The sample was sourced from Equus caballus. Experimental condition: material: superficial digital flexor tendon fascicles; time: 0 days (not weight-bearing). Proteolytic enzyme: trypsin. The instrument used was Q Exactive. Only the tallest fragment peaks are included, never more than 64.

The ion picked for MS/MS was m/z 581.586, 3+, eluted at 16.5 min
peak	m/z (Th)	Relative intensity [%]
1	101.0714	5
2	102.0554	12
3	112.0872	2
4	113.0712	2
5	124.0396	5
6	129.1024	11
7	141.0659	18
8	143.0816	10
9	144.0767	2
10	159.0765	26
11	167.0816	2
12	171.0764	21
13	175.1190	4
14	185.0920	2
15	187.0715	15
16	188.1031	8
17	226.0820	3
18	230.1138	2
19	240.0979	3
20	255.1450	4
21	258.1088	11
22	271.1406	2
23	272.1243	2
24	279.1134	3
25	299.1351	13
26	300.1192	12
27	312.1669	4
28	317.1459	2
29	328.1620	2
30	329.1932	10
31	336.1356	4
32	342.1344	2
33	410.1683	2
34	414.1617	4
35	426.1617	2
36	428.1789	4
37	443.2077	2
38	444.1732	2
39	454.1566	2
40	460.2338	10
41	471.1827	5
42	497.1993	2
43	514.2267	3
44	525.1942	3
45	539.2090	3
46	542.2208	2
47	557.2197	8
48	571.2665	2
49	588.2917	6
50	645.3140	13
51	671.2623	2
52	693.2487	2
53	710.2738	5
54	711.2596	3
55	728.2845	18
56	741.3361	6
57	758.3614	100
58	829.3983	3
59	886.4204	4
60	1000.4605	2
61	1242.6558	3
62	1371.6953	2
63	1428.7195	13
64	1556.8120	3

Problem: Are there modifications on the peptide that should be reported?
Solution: Yes. Modification list: oxidation on P3, oxidation on P6 and oxidation on P12.

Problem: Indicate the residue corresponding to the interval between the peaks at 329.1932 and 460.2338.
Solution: It works out to 131.0406, which fits methionine (M) (residue mass 131.0405).

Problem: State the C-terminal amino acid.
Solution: It is arginine (R).

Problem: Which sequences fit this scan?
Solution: GEP(ox)GSP(ox)GENGAP(ox)GQMGPR (prob. 90%)

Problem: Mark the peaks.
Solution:
- 101.0714: imm. Q
- 102.0554: imm. E
- 112.0872: imm. R-17
- 143.0816: int. P(ox)G-28
- 159.0765: a2
- 171.0764: int. P(ox)G
- 175.1190: y1
- 185.0920: int. AP(ox)
- 187.0715: b2
- 240.0979: int. P(ox)GS-18
- 255.1450: y2-17
- 258.1088: int. P(ox)GS
- 272.1243: a3
- 299.1351: int. P(ox)GQ
- 300.1192: b3
- 312.1669: y3-17
- 329.1932: y3
- 414.1617: int. P(ox)GEN
- 426.1617: b5-18
- 428.1789: int. P(ox)GSP(ox)G
- 443.2077: y4-17
- 444.1732: b5
- 460.2338: y4
- 471.1827: int. P(ox)GENG
- 539.2090: b6-18
- 542.2208: int. P(ox)GENGA
- 557.2197: b6
- 571.2665: y5-17
- 588.2917: y5
- 645.3140: y6
- 741.3361: y7-17
- 758.3614: y7
- 829.3983: y8
- 886.4204: y9
- 1000.4605: y10

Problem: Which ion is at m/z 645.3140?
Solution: It is y6 at m/z 645.3140: the last 6 residues (GQMGPR), charge 1+.

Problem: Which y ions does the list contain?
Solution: y1, y3, y4, y5, y6, y7, y8, y9 and y10.